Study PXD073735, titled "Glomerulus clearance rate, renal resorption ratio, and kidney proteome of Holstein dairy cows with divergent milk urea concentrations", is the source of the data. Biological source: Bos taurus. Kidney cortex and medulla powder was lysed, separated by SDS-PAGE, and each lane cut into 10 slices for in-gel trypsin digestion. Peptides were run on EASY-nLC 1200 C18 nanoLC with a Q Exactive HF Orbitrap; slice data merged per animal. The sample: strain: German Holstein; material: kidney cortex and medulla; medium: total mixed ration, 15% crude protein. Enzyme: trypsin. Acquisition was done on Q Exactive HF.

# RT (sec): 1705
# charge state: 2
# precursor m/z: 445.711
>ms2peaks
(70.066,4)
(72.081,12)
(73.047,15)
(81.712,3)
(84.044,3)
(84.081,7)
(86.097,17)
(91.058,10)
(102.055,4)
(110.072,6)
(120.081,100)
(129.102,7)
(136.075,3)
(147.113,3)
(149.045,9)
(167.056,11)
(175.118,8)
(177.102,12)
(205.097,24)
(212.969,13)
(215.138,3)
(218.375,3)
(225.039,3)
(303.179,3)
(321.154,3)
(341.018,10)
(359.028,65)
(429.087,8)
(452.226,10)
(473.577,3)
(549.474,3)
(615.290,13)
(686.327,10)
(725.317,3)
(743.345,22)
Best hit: FGAYNYR (confidence 99%)
PTMs: none | Theoretical neutral mass: 889.4083 Da | Backbone bonds with an ion: 5 of 6 | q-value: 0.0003 | Source protein: LYR motif-containing protein 4 (LYRM4, Q0VCG0) | Residues: 23-29 | Measured neutral mass: 889.407 Da
Identified fragments:
- F immonium, 120.081
- Y immonium, 136.075
- y1, 175.118
- a2, 177.102
- b2, 205.097
- y2-17, 321.154
- y3, 452.226
- y4, 615.290
- y5, 686.327
- y6, 743.345